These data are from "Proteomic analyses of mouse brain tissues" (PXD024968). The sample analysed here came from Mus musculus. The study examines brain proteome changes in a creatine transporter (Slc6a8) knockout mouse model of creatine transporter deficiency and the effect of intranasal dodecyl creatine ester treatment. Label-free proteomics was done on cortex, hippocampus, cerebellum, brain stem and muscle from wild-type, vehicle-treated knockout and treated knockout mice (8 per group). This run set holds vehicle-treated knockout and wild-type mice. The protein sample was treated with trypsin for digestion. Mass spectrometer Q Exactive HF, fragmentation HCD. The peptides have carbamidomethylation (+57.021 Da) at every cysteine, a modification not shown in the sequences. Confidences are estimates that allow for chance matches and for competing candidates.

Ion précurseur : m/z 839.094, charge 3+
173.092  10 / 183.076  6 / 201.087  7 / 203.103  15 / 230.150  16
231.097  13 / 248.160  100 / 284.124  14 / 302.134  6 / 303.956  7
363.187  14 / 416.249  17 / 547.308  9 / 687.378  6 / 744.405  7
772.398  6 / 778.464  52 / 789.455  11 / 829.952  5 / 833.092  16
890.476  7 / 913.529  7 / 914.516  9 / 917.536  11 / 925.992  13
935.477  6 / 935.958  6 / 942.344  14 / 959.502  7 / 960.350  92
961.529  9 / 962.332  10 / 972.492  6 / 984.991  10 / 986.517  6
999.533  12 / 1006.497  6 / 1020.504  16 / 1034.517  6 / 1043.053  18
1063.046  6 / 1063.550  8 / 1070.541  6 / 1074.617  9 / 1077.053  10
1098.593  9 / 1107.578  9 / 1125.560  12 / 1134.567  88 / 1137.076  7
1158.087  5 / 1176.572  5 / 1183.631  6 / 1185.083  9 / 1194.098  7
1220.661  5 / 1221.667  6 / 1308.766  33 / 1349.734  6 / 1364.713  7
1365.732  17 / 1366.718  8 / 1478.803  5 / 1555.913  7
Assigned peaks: 173.09: a2 | 183.08: b2-H2O | 201.09: b2 | 203.10: internal TE-CO | 230.15: y2-H2O | 231.10: internal TE | 248.16: y2 | 284.12: b3-H2O | 302.13: b3 | 363.19: y3 | 547.31: y5 | 772.40: y21+++ | 778.46: y14++ | 833.09: precursor-H2O+++ | 890.48: y16++ | 913.53: y9 | 925.99: y17++ | 942.34: b9-H2O | 960.35: b9 | 984.99: b18++ | 999.53: y18++ | 1020.50: b19++ | 1043.05: y19++ | 1077.05: b20++ | 1107.58: y20++ | 1125.56: b21-H2O++ | 1134.57: b21++ | 1158.09: y21++ | 1176.57: b22-NH3++ | 1185.08: b22++ | 1555.91: y14
Hits:
#1 EATESFASDPILYRPVAVALDTK with a sodium ion in place of a proton (+21.982 Da) (unlocalised) (prob. 90%)
From protein: Pyruvate kinase PKM (Pkm, P52480); Residues: 93-115; Observed mass: 2514.260 Da